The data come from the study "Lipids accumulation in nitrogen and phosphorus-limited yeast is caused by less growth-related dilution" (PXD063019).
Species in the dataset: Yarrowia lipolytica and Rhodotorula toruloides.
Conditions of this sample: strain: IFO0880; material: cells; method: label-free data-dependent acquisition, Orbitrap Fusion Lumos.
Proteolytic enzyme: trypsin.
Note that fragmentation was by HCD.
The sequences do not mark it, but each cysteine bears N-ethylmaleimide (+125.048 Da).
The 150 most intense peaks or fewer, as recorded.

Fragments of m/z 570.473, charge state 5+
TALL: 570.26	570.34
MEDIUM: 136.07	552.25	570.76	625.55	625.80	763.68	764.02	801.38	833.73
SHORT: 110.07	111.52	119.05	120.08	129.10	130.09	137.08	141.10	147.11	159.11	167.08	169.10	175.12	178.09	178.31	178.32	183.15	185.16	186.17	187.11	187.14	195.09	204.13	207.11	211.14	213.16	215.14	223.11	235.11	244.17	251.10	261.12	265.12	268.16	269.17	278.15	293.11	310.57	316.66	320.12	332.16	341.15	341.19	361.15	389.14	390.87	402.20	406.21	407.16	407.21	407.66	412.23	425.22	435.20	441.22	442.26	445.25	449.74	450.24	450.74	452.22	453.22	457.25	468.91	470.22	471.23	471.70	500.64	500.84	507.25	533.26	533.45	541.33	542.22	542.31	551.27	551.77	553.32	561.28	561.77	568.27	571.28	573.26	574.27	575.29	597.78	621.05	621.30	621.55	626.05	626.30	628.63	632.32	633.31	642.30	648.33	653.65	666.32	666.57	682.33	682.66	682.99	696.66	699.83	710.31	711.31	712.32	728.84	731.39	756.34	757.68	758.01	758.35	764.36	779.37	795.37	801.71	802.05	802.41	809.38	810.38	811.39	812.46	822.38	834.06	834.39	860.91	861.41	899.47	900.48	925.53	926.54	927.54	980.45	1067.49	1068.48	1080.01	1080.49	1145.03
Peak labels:
110.07 imm. H
120.08 imm. F
129.10 y1-H2O
130.09 y1-NH3
136.07 imm. Y
137.08 imm. Y 13C
147.11 y1
159.11 a2
169.10 b2-H2O
187.11 b2
204.13 y2
268.16 internal LGP
316.66 y6(2+)
332.16 b3-H2O
341.19 y3
412.23 y4
500.64 y23(5+)
500.84 y23(5+) 13C
533.26 y24(5+)
533.45 y24(5+) 13C
575.29 y5
632.32 y6
642.30 y12-H2O(2+)
682.33 y19(3+)
682.66 y19(3+) 13C
699.83 y13(2+)
763.68 y21(3+)
764.02 y21(3+) 13C
764.36 y21(3+) 13C2
779.37 y7
801.38 y22(3+)
801.71 y22(3+) 13C
802.05 y22(3+) 13C2
833.73 y23(3+)
834.06 y23(3+) 13C
834.39 y23(3+) 13C2
861.41 y16(2+)
980.45 y9
1067.49 y10
1145.03 y21(2+)
First choice: VSYPIDESHVH(+15.99)LGPPHSSNFGYAHGK
Estimated confidence: 50%
Could also be: VSYPIDESH(+15.99)VHLGPPHSSNFGYAHGK (10%); VSYPIDESHVHLGPPH(+15.99)SSNFGYAHGK (5%)
Positional isomers that this scan does not fully resolve.
Precursor neutral mass: 2847.329 Da